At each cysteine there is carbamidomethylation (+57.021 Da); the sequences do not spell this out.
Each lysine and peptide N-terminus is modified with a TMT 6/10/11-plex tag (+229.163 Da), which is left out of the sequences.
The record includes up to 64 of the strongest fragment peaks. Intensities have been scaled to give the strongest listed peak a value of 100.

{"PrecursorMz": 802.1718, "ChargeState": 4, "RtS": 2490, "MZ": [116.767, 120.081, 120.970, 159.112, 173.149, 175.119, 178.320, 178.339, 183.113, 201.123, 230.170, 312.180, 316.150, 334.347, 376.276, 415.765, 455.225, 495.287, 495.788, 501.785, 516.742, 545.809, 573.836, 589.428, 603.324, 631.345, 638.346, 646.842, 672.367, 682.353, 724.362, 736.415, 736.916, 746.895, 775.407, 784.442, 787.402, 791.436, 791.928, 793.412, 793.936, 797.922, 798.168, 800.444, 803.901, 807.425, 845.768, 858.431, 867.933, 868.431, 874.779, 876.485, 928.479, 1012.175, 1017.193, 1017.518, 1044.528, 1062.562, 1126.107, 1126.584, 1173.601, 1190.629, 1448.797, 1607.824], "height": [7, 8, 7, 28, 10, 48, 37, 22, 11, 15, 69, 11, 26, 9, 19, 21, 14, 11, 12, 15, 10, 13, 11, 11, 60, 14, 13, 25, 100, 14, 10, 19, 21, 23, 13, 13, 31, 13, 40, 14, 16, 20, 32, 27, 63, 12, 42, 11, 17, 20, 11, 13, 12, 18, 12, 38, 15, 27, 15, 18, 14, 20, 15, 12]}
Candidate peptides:
* EKGSETDSAQDQPVKMN(deam)SLPAER (0.98)
PTMs: deamidation on N17
Formula: C126[13C]12H228N33[15N]3O48S
Calculated mass: 3204.6541 Da
Explained intensity: 52%
Bond coverage: 11 of 22
Taxon: Homo sapiens
Matched peaks: {"y1": 175.119, "whole tag": 230.170, "int. N(deam)SL": 316.150, "y4-NH3": 455.225, "b5^2": 495.287, "b5^2 M+1": 495.788, "b6^2": 545.809, "b7^2": 603.324, "y9^2": 638.346, "b8^2": 646.842, "y6": 672.367, "b9^2": 682.353, "y11^2": 736.415, "y11^2 M+1": 736.916, "y7": 787.402, "y12-H2O^2": 791.436, "y12-NH3^2": 791.928, "precursor-NH3^4": 797.922, "precursor-NH3^4 M+1": 798.168, "y12^2": 800.444, "b11^2": 803.901, "b12^2": 867.933, "b12^2 M+1": 868.431}

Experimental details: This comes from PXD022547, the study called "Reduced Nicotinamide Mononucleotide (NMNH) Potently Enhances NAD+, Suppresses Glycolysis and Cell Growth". Taxon: Homo sapiens. Experimental condition: material: cultured cells. Peptides were produced with trypsin as the protease. Precursors were fragmented using HCD; instrument: Orbitrap Fusion Lumos.